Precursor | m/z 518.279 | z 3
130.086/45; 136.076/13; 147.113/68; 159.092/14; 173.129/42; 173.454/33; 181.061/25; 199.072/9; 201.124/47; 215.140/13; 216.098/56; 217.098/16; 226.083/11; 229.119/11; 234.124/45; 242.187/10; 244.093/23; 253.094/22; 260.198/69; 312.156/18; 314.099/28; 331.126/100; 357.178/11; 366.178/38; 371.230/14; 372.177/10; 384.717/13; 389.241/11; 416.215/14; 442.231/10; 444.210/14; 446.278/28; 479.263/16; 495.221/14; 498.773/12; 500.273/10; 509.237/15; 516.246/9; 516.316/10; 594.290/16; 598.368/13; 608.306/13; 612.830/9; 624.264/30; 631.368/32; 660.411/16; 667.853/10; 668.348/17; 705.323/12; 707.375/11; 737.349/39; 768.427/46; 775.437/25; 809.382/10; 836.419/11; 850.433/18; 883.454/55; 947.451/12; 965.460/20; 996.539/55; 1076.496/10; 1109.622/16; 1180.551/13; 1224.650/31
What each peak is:
ion	m/z
y1	147.113
y2	260.198
y3	389.241
y5	631.368
y6	768.427
y6(2+)	384.717
y7	883.454
y7(2+)	442.231
y8	996.539
y8(2+)	498.773
y9	1109.622
y10	1224.650
y10(2+)	612.830
b2	201.124
b4	444.210
y1-NH3	130.086
y2-H2O	242.187
y3-H2O	371.230
y4-H2O	500.273
y11-H2O(2+)	667.853
y11-NH3(2+)	668.348
b3-NH3	312.156
a2	173.129
a4	416.215
internal SQ	216.098
internal DI	229.119
internal QD	244.093
internal DH	253.094
internal SQD	331.126
internal QDI	357.178
internal IDH	366.178
internal IEE	372.177
internal IIDH	479.263
internal DHIE	495.221
internal HIEE	509.237
Suggested sequence: ISQDIIDHIEELK (prob. 99%)
Mods: none; Elemental formula: C68H113N17O24; Share of listed intensity explained: 65%; Protein's organism: Fusobacterium nucleatum; Measured neutral mass: 1551.815 Da; Order not shown by the fragments: I1-S2, I9-E10

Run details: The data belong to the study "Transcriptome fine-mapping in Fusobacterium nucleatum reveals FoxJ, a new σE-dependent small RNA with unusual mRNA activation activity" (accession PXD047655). Biological source: Fusobacterium nucleatum subsp. nucleatum ATCC 23726. Sample details: strain: ATCC 23726; material: cells; genome: NZ_CP028109.1. For digestion, trypsin was used. The instrument in this experiment was Orbitrap Fusion; ions were fragmented by HCD.